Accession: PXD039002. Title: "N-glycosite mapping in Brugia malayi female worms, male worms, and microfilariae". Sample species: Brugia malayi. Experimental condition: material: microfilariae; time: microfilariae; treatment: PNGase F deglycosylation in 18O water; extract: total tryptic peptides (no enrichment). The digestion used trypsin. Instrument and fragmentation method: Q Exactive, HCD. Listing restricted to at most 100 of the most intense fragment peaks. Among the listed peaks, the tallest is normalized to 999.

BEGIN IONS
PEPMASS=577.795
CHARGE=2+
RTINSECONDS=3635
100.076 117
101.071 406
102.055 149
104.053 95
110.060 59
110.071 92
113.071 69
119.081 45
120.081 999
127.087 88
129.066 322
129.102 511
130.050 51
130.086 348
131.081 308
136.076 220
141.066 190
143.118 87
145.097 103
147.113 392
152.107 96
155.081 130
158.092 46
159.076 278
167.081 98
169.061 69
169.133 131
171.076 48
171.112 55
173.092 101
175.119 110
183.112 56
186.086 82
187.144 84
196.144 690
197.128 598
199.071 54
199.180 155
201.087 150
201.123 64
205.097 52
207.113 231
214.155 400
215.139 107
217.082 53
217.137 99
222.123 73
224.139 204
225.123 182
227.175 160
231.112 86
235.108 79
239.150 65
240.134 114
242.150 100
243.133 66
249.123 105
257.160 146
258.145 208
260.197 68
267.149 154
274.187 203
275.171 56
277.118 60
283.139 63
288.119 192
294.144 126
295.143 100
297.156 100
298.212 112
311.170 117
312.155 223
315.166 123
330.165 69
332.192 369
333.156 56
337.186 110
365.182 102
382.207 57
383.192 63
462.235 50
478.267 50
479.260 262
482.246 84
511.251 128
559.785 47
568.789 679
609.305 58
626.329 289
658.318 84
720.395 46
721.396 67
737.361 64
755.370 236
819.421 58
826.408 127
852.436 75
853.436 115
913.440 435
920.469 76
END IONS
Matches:
* QLSAEFFGQK | 0.99
Molecular formula: C53H79N13O16; Backbone bonds with an ion: 8 of 9; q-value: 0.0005; Species: Brugia malayi
Fragment matches: a1 101.071 | E immonium 102.055 | F immonium 120.081 | y1-H2O 129.102 | y1-NH3 130.086 | int. SA-CO 131.081 | int. SA-H2O 141.066 | y1 147.113 | int. GQ-CO 158.092 | int. SA 159.076 | int. AE-CO 173.092 | int. LS-H2O 183.112 | int. GQ 186.086 | int. AE 201.087 | int. LS 201.123 | int. FG 205.097 | a2 214.155 | b2-H2O 224.139 | b2-NH3 225.123 | b2 242.150 | int. EF-CO 249.123 | y2-H2O 257.160 | y2-NH3 258.145 | int. FF-CO 267.149 | y2 275.171 | int. EF 277.118 | int. SAE 288.119 | int. FF 295.143 | b3-H2O 311.170 | b3-NH3 312.155 | y3-NH3 315.166 | y3 332.192 | int. FGQ 333.156 | b4-H2O 382.207 | b4-NH3 383.192 | y4-NH3 462.235 | y4 479.260 | b5-H2O 511.251 | parent-H2O++ 568.789 | y5-NH3 609.305 | y5 626.329 | b6-H2O 658.318 | y6-H2O 737.361 | y6 755.370 | y7 826.408 | y8 913.440